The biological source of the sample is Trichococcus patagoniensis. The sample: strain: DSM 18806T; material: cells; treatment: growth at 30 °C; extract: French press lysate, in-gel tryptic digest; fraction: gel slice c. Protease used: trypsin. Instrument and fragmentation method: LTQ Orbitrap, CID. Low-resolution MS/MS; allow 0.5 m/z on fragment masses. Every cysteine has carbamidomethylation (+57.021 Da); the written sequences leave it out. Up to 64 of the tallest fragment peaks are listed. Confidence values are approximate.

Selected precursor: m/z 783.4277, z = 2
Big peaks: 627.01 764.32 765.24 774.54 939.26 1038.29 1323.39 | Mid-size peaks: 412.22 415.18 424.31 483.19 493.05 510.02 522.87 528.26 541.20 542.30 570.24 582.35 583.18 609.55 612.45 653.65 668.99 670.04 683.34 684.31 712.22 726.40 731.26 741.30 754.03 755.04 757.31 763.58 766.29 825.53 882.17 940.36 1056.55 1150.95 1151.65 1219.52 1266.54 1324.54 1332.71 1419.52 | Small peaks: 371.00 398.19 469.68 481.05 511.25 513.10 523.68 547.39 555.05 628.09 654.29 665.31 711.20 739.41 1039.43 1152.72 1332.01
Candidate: NKGDLVGGPAFYLSK
Assignment confidence: very likely, 90%
Modifications: none | Chemical formula: C72H112N18O21 | Mass error: +10.2 ppm | Bonds covered: 12 of 14 | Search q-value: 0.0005 | Protein: AGCS family alanine or glycine:cation symporter (C8U37_104116, A0A2T5INT9) | Position in protein: 130-144 | Protein's organism: Trichococcus patagoniensis | Observed mass: 1564.841 Da | Residues the ladder does not order: P9-F11
Fragment annotation: 825.53: y7, 882.17: y8, 939.26: y9, 1038.29: y10, 1151.65: y11, 1266.54: y12, 1323.39: y13, 726.40: y14++, 415.18: b4, 528.26: b5, 627.01: b6, 684.31: b7, 741.30: b8, 1056.55: b11, 1219.52: b12, 1332.71: b13, 1419.52: b14, 493.05: y4-NH3, 711.20: y6-NH3, 398.19: b4-NH3, 774.54: parent-H2O++, 628.09: b6 iso1, 940.36: y9 iso1, 1152.72: y11 iso1, 1324.54: y13 iso1